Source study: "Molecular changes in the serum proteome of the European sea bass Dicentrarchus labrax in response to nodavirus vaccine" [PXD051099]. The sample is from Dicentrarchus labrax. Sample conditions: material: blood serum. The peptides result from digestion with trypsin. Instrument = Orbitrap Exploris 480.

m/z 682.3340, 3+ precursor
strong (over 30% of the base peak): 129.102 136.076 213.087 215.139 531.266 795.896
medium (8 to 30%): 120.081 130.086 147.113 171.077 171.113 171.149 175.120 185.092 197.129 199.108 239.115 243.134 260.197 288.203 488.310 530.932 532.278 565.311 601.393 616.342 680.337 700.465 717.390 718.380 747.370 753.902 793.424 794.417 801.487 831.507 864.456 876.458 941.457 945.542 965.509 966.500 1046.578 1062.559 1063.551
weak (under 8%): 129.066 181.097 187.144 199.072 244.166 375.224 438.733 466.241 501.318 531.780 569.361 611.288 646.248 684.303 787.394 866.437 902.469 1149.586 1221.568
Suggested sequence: EIPDPPQDLVEKYDQMK, highly likely, 90%
Formula: C90H141N21O31S
Precursor mass error: -1.0 ppm
Explained intensity: 30%
Source protein: Apolipoprotein A-II (apoa2, A0A8P4KSP4)
Location: 21-37
Organism: Dicentrarchus labrax
Measured neutral mass: 2043.980 Da
Termini: one end was not made by the enzyme
Stretches of unproven order: E1-I2, P3-D4, P6-K12, Y13-M16
Peak identities: {"y_1": 147.11, "y_5": 684.30, "y_12^2": 747.37, "y_13^2": 795.90, "b_2": 243.13, "y_1-H2O": 129.10, "y_1-NH3": 130.09, "a_2": 215.14, "imm(Y)": 136.08}